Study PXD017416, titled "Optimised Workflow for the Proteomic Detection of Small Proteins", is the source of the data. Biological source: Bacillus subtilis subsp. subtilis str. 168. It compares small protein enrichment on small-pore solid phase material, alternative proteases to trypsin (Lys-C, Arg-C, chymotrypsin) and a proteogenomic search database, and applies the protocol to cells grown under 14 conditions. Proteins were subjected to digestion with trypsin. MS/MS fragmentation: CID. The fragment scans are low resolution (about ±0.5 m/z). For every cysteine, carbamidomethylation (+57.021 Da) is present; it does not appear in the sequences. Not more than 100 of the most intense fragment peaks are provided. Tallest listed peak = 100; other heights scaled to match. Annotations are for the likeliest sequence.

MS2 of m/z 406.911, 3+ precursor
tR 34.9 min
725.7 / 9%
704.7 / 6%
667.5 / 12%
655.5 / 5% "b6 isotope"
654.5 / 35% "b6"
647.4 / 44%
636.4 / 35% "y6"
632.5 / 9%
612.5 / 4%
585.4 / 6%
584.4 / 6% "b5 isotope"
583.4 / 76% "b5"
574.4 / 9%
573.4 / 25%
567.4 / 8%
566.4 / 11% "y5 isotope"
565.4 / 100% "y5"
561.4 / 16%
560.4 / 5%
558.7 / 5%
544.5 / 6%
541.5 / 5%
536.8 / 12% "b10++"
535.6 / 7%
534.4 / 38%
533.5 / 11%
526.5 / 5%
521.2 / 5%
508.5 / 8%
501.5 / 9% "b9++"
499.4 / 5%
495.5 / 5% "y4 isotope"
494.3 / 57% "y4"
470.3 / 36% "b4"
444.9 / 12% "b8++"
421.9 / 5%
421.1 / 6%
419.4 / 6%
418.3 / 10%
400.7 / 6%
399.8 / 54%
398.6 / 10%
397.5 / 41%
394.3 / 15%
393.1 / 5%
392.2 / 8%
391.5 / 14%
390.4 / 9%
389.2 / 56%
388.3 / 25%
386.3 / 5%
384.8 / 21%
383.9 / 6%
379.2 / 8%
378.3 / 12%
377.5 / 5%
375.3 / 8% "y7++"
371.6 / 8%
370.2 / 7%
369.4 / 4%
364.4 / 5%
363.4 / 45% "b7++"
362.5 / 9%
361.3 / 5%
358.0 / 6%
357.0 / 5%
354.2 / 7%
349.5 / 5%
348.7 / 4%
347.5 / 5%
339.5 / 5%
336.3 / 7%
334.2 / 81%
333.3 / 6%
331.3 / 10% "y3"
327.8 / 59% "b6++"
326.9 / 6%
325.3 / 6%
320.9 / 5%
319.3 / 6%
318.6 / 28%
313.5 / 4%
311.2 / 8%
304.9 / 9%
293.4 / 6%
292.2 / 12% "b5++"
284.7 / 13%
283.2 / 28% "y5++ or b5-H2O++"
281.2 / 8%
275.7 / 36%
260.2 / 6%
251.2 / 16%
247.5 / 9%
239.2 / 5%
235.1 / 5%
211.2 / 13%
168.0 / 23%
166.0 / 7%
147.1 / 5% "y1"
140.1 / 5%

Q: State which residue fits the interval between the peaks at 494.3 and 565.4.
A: Delta = 71.1; match: alanine (A) (residue mass 71.0).

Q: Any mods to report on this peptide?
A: No modification to report.

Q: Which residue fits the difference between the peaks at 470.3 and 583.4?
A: The gap equals 113.1 and corresponds to leucine or isoleucine (L/I), which has a residue mass of 113.1.

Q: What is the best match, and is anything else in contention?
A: RVVDLAAYIAK
Conf.: confident

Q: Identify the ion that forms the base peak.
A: m/z 565.4 represents y5, namely the last 5 residues (AYIAK), charge 1+.